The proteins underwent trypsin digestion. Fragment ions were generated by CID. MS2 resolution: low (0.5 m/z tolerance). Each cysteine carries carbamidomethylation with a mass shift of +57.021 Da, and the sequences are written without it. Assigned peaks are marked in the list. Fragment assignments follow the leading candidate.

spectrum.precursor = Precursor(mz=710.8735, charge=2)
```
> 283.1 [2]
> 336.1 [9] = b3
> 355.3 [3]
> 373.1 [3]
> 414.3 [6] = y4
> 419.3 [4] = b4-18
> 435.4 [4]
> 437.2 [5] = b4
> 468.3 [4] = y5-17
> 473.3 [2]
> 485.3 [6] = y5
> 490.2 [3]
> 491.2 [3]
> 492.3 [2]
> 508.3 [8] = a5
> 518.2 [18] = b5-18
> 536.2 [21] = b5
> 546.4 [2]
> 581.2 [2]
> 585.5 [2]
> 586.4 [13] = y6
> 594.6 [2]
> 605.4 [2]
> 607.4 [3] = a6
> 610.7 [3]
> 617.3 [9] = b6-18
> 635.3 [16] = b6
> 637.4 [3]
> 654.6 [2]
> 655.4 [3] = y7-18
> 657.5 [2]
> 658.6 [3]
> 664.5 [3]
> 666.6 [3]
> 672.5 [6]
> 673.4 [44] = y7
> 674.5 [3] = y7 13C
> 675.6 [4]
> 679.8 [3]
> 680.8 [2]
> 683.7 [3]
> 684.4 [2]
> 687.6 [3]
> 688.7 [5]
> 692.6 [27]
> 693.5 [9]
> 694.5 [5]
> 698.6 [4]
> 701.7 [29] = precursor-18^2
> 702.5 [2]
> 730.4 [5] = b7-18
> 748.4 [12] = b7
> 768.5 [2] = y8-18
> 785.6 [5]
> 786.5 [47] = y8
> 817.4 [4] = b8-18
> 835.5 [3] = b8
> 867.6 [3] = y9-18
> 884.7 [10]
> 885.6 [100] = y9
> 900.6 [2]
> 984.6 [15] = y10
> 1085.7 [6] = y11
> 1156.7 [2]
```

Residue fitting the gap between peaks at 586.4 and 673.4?
Peak-to-peak difference 87.0; matches serine (S), residue mass 87.0.

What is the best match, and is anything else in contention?
YGDTVVLSTATASK[+8.0142]
ID confidence: 99%